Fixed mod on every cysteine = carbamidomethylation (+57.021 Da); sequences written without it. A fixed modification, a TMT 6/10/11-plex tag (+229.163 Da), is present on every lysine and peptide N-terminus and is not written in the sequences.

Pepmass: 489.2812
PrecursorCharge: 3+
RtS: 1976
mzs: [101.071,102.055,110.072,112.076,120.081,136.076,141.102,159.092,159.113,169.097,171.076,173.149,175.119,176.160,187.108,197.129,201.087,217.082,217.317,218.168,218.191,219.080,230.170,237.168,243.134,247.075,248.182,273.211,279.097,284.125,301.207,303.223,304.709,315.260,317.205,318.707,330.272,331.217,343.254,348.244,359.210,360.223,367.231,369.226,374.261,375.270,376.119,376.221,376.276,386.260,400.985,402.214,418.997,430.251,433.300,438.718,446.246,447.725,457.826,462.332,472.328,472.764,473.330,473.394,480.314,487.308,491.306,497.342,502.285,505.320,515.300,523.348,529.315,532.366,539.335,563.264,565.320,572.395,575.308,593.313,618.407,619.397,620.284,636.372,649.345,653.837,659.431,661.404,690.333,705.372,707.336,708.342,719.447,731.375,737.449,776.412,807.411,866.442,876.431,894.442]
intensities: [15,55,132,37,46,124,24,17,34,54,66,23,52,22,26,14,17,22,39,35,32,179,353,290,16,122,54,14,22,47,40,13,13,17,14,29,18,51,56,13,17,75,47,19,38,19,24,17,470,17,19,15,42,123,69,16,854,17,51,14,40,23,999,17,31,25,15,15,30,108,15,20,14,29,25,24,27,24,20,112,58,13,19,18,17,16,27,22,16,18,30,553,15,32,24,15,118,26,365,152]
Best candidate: AEYDVSVPK (confidence 99%)
Modifications: only the fixed ones; Monoisotopic mass: 1464.8230 Da; Matched intensity: 55%; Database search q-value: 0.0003; Protein's organism: Rattus norvegicus; Observed mass: 1464.822 Da; Order not fixed by the main ion series: none
Peak annotations: 376.276 -> y1, 473.330 -> y2, 237.168 -> y2++, 572.395 -> y3, 659.431 -> y4, 301.207 -> b1, 430.251 -> b2, 593.313 -> b3, 708.342 -> b4, 807.411 -> b5, 894.442 -> b6, 575.308 -> b3-H2O, 690.333 -> b4-H2O, 876.431 -> b6-H2O, 273.211 -> a1, 565.320 -> a3, 866.442 -> a6, 159.113 -> internal VS-CO, 169.097 -> internal VS-H2O, 187.108 -> internal VS, 197.129 -> internal VP, 279.097 -> internal YD, 102.055 -> E immonium, 136.076 -> Y immonium, 230.170 -> intact tag

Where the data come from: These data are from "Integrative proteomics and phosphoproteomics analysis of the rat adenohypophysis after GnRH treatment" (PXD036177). This sample is of Rattus norvegicus origin. Digestion was done with trypsin. These are HCD spectra acquired on Q Exactive HF.